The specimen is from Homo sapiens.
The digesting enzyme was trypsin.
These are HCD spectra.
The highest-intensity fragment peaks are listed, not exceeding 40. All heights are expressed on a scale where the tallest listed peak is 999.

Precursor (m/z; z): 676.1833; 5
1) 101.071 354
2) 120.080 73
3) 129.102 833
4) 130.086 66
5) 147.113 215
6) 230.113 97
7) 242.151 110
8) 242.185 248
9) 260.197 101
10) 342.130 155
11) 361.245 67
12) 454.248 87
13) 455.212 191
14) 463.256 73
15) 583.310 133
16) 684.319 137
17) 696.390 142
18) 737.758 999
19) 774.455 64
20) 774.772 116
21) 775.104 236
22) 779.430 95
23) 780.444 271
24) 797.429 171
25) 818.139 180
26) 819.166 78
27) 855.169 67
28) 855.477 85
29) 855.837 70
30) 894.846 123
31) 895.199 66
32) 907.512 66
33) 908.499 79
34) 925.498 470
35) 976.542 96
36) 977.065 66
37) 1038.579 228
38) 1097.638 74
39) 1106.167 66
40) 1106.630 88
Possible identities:
  LKPEDITQIQPQQLVLRLRSGEPQTFTLK 0.90
Mods: none; Explained intensity: 79%; From protein: Integrin beta-1 (ITGB1, P05556); Protein's organism: Homo sapiens; Precursor neutral mass: 3375.880 Da; Residues whose order the peaks leave open: L1-K2, P3-D5, P11-F26
Identified fragments: 101.071 [imm. Q] | 120.080 [imm. F] | 129.102 [y(1)-H2O] | 130.086 [y(1)-NH3] | 147.113 [y(1)] | 230.113 [int(TQ)] | 242.151 [int(QI)] | 242.185 [b(2)] | 260.197 [y(2)] | 342.130 [int(PED)] | 361.245 [y(3)] | 454.248 [b(8)-H2O^2+] | 455.212 [int(PEDI)] | 463.256 [b(8)^2+] | 583.310 [b(5)] | 684.319 [int(PEDITQ)] | 696.390 [b(6)] | 737.758 [y(19)^3+] | 779.430 [b(7)-H2O] | 780.444 [y(20)^3+] | 797.429 [b(7)] | 818.139 [y(21)^3+] | 925.498 [b(8)] | 1038.579 [b(9)]